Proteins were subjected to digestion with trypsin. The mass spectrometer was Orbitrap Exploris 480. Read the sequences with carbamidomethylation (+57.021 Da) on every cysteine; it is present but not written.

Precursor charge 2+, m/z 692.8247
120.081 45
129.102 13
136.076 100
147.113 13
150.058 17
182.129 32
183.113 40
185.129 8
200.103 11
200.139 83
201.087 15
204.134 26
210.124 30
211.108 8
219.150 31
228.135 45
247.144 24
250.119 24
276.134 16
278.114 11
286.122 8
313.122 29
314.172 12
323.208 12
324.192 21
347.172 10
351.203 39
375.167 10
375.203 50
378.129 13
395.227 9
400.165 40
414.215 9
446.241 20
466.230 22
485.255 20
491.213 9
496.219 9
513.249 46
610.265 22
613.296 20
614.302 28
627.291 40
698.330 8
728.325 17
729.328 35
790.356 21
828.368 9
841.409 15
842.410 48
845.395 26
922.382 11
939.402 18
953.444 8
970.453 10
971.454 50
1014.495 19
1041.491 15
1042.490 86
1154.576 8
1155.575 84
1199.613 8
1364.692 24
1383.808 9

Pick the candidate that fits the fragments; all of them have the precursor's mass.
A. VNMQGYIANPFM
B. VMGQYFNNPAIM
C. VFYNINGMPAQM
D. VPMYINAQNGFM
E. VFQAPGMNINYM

Answer: E
b and y ions matched in the spectrum: 1 for A, 1 for B, 3 for C, 1 for D and 7 for E.

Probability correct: 99%
Fragment assignments: 120.081 Imm-F, 136.076 Imm-Y, 150.058 y1, 219.150 a2, 247.144 b2, 286.122 internal PGM, 313.122 y2, 347.172 internal FQA, 375.203 b3, 400.165 internal PGMN, 446.241 b4, 513.249 internal PGMNI, 627.291 internal PGMNIN, 828.368 b8-NH3, 845.395 b8, 922.382 y8-NH3, 939.402 y8